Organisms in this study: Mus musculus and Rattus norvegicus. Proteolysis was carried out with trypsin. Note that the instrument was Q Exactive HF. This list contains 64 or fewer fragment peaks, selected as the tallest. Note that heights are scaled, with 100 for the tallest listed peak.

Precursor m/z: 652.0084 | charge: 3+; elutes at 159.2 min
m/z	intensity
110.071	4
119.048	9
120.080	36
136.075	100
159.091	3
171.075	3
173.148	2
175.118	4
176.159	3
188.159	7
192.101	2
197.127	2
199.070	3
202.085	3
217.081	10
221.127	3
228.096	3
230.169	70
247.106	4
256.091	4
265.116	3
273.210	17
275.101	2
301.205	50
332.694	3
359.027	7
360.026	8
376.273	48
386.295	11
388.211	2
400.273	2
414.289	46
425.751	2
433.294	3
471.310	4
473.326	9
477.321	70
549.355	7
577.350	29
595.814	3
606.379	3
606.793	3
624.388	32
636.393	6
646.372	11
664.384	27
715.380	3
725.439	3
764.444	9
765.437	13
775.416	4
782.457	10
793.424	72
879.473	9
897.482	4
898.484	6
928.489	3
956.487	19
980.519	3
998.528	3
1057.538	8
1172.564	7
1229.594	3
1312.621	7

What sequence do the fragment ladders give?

Taking the precursor at m/z 652.0084 with its charge of 3+, we get a neutral mass of 1953.003 Da.

The y series is read from the C-terminus and starts from water plus a proton (19.018):
y1 376.273: +357.255 = K(+229.16)
y2 477.321: +101.048 = T
y3 624.388: +147.067 = F
y4 725.439: +101.051 = T
y5 782.457: +57.018 = G
y6 897.482: +115.025 = D
y7 998.528: +101.046 = T
The last y ion falls 955.48 short of MH+, which corresponds to a gap of unknown composition

b ions, from the N-terminus, starting at a proton (1.007):
b1 301.205: +300.198 = A with the terminal +229.16
b2 414.289: +113.084 = L/I
b3 577.350: +163.061 = Y
b4 664.384: +87.034 = S
b5 793.424: +129.040 = E
b6 956.487: +163.063 = Y
b7 1057.538: +101.051 = T
b8 1172.564: +115.026 = D

matched_peptide = (tmt)-ALYSEYTDGTFTK(tmt); calculated_mass = 1953.014 Da. Telling L from I takes more than these masses.

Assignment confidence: firm, 99%
Fragment assignments: {"120.080": "Imm-F", "136.075": "Imm-Y", "199.070": "int SE-H2O", "217.081": "int SE", "230.169": "cleaved tag", "247.106": "int YT-H2O", "265.116": "int YT", "273.210": "a1", "301.205": "b1", "376.273": "y1", "386.295": "a2", "414.289": "b2", "477.321": "y2", "549.355": "a3", "577.350": "b3", "606.379": "y3-H2O", "624.388": "y3", "646.372": "b4-H2O", "664.384": "b4", "725.439": "y4", "764.444": "y5-H2O", "765.437": "y5-NH3", "775.416": "b5-H2O", "782.457": "y5", "793.424": "b5", "879.473": "y6-H2O", "897.482": "y6", "928.489": "a6", "956.487": "b6", "980.519": "y7-H2O", "998.528": "y7", "1057.538": "b7", "1172.564": "b8", "1312.621": "b10-H2O"}